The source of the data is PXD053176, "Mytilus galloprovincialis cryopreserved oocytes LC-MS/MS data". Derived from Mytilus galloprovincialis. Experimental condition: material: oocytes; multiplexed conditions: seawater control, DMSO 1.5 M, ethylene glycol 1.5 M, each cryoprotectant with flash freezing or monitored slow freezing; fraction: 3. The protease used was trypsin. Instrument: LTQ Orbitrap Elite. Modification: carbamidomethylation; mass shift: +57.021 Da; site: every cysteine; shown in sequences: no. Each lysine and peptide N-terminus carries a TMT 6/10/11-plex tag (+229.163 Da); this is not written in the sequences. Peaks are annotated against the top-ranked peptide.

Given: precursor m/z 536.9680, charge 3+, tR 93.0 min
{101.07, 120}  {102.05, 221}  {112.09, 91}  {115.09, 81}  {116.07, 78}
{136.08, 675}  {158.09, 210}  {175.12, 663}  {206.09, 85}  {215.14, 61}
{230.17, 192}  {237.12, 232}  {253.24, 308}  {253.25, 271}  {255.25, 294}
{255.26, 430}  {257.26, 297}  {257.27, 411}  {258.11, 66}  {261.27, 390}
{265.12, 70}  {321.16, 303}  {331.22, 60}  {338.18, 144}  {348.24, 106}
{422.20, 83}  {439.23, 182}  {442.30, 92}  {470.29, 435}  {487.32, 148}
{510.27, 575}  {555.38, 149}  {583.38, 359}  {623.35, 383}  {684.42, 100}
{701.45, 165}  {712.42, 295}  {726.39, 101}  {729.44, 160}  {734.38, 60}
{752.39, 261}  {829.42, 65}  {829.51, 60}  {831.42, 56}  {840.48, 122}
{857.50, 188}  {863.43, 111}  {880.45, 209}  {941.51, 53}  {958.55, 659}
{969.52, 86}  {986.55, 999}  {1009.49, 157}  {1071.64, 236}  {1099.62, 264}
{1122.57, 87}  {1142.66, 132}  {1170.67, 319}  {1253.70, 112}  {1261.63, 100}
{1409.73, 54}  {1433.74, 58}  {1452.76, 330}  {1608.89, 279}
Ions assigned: y1 +R 175.12, y2 +Y 338.18, y3 +T 439.23, y4 +A 510.27, y5 +I 623.35, y6 +E 752.39, y7 +Q 880.45, y8 +E 1009.49, y9 +L 1122.57, b1 +T 331.22, b2 +R 487.32, b4 +LE 729.44, b5 +Q 857.50, b6 +E 986.55, b8 +IA 1170.67, y1-NH3 158.09, y2-NH3 321.16, y3-NH3 422.20, y6-H2O 734.38, y7-NH3 863.43, b2-NH3 470.29, b3-NH3 583.38, b4-NH3 712.42, b5-NH3 840.48, b6-NH3 969.52, b9-H2O 1253.70, a4 701.45, a5 829.51, a6 958.55, precursor 1608.89, TY-CO internal 237.12, EQ internal 258.11, TY internal 265.12, immonium Q 101.07, immonium E 102.05, immonium R-NH3 112.09, immonium Y 136.08, whole tag 230.17
Interpretation: TRLEQEIATYR
Chance of being right: 99%
Competing matches: none found
Molecular formula: C67[13C]4H118N19[15N]O22; Monoisotopic mass: 1607.8834 Da; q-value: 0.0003; Observed mass: 1607.882 Da; Residues the ladder does not order: none